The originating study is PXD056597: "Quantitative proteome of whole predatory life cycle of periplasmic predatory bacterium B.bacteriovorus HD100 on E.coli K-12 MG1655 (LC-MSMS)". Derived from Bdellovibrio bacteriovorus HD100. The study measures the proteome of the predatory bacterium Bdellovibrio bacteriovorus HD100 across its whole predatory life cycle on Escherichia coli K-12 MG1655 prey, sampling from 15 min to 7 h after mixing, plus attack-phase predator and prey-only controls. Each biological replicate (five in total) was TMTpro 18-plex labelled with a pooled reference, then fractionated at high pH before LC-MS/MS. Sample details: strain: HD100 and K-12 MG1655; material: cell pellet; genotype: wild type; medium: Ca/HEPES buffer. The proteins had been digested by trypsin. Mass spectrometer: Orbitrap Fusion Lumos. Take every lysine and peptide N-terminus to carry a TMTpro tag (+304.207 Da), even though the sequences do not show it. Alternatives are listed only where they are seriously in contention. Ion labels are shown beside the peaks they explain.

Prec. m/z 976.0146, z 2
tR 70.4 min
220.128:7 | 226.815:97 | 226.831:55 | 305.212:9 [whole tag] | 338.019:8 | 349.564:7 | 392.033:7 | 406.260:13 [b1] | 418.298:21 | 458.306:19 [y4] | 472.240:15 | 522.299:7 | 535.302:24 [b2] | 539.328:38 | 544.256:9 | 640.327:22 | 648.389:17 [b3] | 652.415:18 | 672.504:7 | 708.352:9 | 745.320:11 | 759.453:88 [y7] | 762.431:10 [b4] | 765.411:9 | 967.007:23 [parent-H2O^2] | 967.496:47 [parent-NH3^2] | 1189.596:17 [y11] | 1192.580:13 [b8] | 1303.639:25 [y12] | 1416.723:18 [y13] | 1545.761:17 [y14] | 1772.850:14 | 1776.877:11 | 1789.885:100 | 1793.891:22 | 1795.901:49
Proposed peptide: TELNSNNDAMVGILR - almost certain
PTMs: only the fixed ones
Formula: C75[13C]7H140N22[15N]2O28S
Theoretical neutral mass: 1950.0165 Da
Precursor mass error: -1.0 ppm
Explained intensity: 38%
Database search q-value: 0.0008
Source protein: Flagellar assembly protein FliH (fliH, Q6MHY2)
Organism: Bdellovibrio bacteriovorus
Observed mass: 1950.015 Da
Order not shown by the fragments: S5-D8, A9-V11, G12-R15